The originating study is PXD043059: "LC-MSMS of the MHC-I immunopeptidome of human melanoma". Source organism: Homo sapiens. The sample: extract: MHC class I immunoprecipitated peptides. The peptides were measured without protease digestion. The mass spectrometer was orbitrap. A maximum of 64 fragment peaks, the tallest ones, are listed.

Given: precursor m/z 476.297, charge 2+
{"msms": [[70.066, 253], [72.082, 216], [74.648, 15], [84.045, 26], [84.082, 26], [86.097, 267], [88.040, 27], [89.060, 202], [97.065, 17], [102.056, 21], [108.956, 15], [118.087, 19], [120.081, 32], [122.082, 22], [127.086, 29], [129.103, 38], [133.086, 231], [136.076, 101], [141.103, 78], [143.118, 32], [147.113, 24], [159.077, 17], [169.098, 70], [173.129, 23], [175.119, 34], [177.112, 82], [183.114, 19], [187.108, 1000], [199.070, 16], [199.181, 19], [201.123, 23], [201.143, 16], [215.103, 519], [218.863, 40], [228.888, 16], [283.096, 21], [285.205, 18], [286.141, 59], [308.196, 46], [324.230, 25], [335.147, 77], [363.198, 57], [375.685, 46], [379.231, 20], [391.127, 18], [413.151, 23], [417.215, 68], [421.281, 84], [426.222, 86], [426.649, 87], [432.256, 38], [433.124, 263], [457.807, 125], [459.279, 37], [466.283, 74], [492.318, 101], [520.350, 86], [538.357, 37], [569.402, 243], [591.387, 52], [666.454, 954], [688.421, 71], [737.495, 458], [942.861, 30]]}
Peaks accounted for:
- 147.113: y1
- 569.402: y5
- 285.205: y5(2+)
- 666.454: y6
- 737.495: y7
- 215.103: b2
- 286.141: b3
- 129.103: y1-H2O
- 88.040: a1
- 187.108: a2
- 141.103: internal AP-CO
- 169.098: internal AP
- 308.196: internal PPL
- 324.230: internal PLL
- 421.281: internal PPLL
- 520.350: internal PPLLV
- 70.066: immonium P
- 72.082: immonium V
- 84.082: immonium K-NH3
- 86.097: immonium L/I
Putative IDs: {"DVAPPLLVK": 0.80}
Neutral mass: 950.579 Da